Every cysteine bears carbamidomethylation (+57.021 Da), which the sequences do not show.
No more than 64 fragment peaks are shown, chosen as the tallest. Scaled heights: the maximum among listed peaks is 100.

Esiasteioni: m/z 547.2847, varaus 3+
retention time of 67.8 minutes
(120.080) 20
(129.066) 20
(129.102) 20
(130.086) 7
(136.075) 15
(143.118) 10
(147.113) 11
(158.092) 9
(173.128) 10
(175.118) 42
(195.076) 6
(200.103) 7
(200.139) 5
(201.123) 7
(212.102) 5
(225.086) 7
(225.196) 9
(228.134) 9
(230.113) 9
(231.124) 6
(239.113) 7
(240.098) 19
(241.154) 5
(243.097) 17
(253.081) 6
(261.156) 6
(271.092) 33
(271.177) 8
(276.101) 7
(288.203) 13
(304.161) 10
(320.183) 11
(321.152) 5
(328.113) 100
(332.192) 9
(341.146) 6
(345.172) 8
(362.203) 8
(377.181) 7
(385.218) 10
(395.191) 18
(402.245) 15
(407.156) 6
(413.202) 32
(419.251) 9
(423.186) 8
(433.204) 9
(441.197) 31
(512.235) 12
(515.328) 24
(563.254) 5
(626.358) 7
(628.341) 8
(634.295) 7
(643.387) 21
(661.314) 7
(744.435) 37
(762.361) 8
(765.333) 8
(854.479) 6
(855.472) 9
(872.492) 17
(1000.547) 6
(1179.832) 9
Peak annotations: y1 +R at 175.118; y2 +L at 288.203; y3 +N at 402.245; y4 +L at 515.328; y5 +Q at 643.387; y6 +T at 744.435; y7 +Q at 872.492; y8 +Q at 1000.547; b2 +[Delta:H(2)C(2)]-ED at 271.092; b3 +G at 328.113; b4 +L at 441.197; b5 +A at 512.235; y1-NH3 at 158.092; y2-NH3 at 271.177; y3-NH3 at 385.218; y5-NH3 at 626.358; y7-H2O at 854.479; y7-NH3 at 855.472; b2-H2O at 253.081; b4-H2O at 423.186; a2 at 243.097; a4 at 413.202; int. AQ at 200.103; int. LN-CO at 200.139; int. QT-H2O at 212.102; int. LN at 228.134; int. QT at 230.113
Call: [Delta:H(2)C(2)]-EDGLAQQQTQLNLR (strong)
Mass error: -0.2 ppm
Share of listed intensity explained: 59%
Bond coverage: 12 of 13
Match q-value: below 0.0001
Species: Homo sapiens
Precursor neutral mass: 1638.832 Da

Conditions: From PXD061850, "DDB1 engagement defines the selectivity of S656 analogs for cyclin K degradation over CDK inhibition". Material from Homo sapiens was analysed. Conditions of this sample: strain: OCI-AML5; material: cells. Proteolytic enzyme: trypsin. These are HCD spectra acquired on Q Exactive HF.